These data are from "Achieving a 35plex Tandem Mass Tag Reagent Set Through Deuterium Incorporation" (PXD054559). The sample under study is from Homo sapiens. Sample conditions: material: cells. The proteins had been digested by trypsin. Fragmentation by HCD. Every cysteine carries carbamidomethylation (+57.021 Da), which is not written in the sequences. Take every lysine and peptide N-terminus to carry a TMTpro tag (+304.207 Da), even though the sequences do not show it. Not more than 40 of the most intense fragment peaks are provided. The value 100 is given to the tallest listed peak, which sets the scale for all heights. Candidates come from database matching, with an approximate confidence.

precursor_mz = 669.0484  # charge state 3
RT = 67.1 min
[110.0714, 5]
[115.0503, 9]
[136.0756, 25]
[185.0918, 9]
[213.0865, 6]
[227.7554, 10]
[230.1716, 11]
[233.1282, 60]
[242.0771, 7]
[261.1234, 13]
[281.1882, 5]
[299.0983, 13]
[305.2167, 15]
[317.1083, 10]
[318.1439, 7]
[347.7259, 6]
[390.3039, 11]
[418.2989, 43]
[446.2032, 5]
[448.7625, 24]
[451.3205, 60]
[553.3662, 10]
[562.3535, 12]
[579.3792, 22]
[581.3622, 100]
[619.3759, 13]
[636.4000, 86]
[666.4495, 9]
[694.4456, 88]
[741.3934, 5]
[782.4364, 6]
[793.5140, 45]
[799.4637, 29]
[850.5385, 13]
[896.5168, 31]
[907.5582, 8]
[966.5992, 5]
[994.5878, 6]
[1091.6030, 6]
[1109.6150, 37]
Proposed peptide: LYIVGGSDPYGQK
How sure: very strong
Elemental formula: C80[13C]14H147N17[15N]4O26 | Calculated monoisotopic mass: 2004.1177 Da | Mass error: +2.8 ppm | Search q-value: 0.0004 | Protein match: Influenza virus NS1A-binding protein (IVNS1ABP, Q9Y6Y0) | Protein positions: 465-477 | Species: Homo sapiens
Matched peaks: 115.05 internal GG, 136.08 imm Y, 185.09 internal DP-CO, 213.09 internal DP, 233.13 internal PY-CO, 261.12 internal PY, 305.22 intact tag, 317.11 internal GGSD, 318.14 internal PYG, 390.30 a1, 418.30 b1, 446.20 internal PYGQ, 448.76 y5 2+, 451.32 y1, 553.37 a2, 562.35 y2-NH3, 579.38 y2, 581.36 b2, 619.38 y3-NH3, 636.40 y3, 666.45 a3, 694.45 b3, 782.44 y4-NH3, 793.51 b4, 799.46 y4, 850.54 b5, 896.52 y5, 907.56 b6, 966.60 a7, 994.59 b7, 1091.60 b8-H2O, 1109.62 b8